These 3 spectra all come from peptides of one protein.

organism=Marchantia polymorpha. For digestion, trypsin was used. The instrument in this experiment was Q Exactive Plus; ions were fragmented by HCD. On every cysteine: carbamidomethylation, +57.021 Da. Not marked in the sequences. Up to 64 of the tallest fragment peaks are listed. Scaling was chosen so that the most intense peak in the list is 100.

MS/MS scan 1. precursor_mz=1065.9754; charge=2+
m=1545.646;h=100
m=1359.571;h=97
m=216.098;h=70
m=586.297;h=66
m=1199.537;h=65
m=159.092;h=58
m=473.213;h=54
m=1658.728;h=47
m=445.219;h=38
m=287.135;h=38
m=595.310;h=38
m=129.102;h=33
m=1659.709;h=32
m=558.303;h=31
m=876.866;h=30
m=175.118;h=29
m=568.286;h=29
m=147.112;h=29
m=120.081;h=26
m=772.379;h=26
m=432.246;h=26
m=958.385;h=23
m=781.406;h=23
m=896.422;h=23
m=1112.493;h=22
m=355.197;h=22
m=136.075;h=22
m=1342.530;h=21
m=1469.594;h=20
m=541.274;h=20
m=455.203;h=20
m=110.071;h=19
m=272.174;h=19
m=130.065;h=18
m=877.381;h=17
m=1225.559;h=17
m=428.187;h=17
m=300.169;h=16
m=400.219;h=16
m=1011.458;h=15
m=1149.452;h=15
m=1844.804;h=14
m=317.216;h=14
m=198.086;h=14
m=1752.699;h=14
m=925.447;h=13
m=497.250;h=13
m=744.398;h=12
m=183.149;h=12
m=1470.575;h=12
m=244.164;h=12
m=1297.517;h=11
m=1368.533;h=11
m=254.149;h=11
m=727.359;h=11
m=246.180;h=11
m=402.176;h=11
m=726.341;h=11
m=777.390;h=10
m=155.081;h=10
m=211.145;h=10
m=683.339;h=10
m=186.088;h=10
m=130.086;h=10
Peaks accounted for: 129.102 -> y(1)-H2O; 130.086 -> y(1)-NH3; 136.075 -> Y immonium; 147.112 -> y(1); 159.092 -> W immonium; 198.086 -> b(3)-H2O; 216.098 -> b(3); 246.180 -> y(2); 272.174 -> internal WL-CO; 287.135 -> b(4); 300.169 -> internal WL; 317.216 -> y(3); 402.176 -> internal SGAW; 432.246 -> y(4); 445.219 -> a(5); 455.203 -> b(5)-H2O; 473.213 -> b(5); 558.303 -> a(6); 568.286 -> b(6)-H2O; 586.297 -> b(6); 595.310 -> y(5); 772.379 -> b(7); 781.406 -> y(7); 896.422 -> y(8); 1011.458 -> y(9); 1112.493 -> y(10); 1199.537 -> y(11); 1342.530 -> y(12)-NH3; 1359.571 -> y(12); 1545.646 -> y(13); 1658.728 -> y(14); 1844.804 -> y(15)
Top candidate: ASGAWLWCSTDDSVYDAVK [99%]

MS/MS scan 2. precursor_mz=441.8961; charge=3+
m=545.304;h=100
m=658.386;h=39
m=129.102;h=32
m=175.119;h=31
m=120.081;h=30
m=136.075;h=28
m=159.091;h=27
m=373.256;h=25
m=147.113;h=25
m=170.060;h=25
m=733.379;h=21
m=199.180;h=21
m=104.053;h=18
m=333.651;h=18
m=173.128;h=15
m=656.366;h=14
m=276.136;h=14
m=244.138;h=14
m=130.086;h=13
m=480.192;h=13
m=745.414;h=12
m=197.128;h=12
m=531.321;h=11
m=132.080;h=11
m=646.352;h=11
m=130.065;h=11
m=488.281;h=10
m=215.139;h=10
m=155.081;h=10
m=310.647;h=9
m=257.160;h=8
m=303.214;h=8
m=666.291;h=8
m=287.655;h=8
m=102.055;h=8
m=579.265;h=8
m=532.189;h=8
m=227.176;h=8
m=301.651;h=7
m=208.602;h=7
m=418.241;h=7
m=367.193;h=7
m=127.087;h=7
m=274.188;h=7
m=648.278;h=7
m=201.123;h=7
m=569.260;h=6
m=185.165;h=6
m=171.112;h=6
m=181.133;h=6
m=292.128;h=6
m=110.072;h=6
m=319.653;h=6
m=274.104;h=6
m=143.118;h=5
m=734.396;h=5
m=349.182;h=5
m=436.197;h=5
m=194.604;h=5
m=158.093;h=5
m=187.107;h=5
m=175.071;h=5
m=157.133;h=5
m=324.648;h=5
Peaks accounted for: 104.053 -> M immonium; 158.093 -> y(1)-NH3; 175.119 -> y(1); 257.160 -> y(2)-NH3; 274.188 -> y(2); 276.136 -> b(2); 324.648 -> b(6)-H2O++; 333.651 -> b(6)++; 373.256 -> y(3); 480.192 -> b(4); 488.281 -> y(4); 545.304 -> y(5); 579.265 -> b(5); 648.278 -> b(6)-H2O; 658.386 -> y(6); 666.291 -> b(6); 745.414 -> y(7)
Top candidate: M[+15.9949]KGM[+15.9949]VSIGDVVR [99%]

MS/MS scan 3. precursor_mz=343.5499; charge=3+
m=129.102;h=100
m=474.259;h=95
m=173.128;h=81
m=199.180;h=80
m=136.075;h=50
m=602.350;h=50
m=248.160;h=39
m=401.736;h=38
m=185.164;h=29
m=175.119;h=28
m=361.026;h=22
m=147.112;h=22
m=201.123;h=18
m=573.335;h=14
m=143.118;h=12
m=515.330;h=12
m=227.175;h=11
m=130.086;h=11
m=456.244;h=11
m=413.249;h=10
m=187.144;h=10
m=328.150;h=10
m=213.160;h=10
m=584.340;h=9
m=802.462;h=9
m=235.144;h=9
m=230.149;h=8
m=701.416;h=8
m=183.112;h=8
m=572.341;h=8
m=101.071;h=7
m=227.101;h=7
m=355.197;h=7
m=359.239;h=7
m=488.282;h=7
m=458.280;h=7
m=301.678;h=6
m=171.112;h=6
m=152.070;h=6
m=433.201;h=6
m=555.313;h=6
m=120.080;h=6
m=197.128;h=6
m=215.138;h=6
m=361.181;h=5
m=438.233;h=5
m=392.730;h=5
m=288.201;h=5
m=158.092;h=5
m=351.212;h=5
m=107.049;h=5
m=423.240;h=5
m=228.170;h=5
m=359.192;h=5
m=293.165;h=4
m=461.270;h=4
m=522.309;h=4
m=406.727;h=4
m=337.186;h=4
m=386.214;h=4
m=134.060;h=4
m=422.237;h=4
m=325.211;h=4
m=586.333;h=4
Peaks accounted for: 129.102 -> y(1)-H2O; 130.086 -> y(1)-NH3; 147.112 -> y(1); 173.128 -> internal TV-CO; 183.112 -> internal TV-H2O; 187.144 -> internal IT-CO; 197.128 -> internal IT-H2O; 199.180 -> a(2); 201.123 -> internal TV; 215.138 -> internal IT; 227.101 -> internal PE; 227.175 -> b(2); 228.170 -> internal VK; 230.149 -> y(2)-H2O; 248.160 -> y(2); 293.165 -> y(5)-NH3++; 301.678 -> y(5)++; 328.150 -> internal PET; 337.186 -> internal KPE-H2O; 351.212 -> y(6)++; 355.197 -> internal KPE; 359.192 -> y(3)-H2O; 392.730 -> y(7)-H2O++; 401.736 -> y(7)++; 456.244 -> y(4)-H2O; 458.280 -> y(8)++; 474.259 -> y(4); 584.340 -> y(5)-H2O; 602.350 -> y(5); 701.416 -> y(6); 802.462 -> y(7)
Top candidate: LITVKPETK [99%]

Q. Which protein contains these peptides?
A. CBS domain-containing protein (AXG93_4751s1240, A0A176VE52).

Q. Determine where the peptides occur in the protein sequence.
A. ASGAWLWCSTDDSVYDAVK (60-78), LITVKPETK (134-142), MKGMVSIGDVVR (166-177).

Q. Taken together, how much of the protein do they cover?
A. Sequence coverage: 40/198 residues, 20%.